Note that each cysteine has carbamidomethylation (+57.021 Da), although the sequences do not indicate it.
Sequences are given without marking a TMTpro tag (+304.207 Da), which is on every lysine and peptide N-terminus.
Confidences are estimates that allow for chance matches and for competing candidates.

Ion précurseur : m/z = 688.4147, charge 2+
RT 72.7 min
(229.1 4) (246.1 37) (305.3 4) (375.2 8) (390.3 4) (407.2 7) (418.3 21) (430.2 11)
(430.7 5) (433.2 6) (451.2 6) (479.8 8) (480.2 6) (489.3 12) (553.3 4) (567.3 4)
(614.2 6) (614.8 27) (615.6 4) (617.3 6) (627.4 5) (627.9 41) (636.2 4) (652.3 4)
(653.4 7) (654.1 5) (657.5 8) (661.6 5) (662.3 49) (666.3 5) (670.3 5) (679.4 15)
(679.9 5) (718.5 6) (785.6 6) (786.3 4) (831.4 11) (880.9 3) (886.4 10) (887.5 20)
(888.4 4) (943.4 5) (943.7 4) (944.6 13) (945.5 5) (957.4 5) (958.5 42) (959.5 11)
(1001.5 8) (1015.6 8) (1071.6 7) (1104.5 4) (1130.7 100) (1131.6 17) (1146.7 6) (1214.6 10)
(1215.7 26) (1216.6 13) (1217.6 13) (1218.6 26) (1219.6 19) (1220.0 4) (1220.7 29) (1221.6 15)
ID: LAGATLIADAR
Est. probability: 99%
Precursor mass error: -0.5 ppm; Share of listed intensity explained: 43%; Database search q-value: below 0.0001; Protein's organism: Streptomyces formicae; Observed mass: 1374.815 Da
Identified fragments: 1130.7 is b9 | 958.5 is y10 | 246.1 is y2 | 418.3 is b1 | 887.5 is y9 | 1131.6 is b9 M+1 | 679.4 is parent-H2O 2+ | 944.6 is b7 | 489.3 is b2 | 959.5 is y10 M+1 | 831.4 is b6 | 479.8 is y10 2+ | 1015.6 is b8 | 617.3 is b4 | 718.5 is b5 | 945.5 is b7 M+1 | 390.3 is a1 | 229.1 is y2-NH3 | 888.4 is y9 M+1

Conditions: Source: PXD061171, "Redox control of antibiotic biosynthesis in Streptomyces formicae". The sample was taken from Streptomyces formicae. Protease: trypsin. Fragmentation by CID; spectra measured on Orbitrap Eclipse. Fragment tolerance: 0.5 m/z.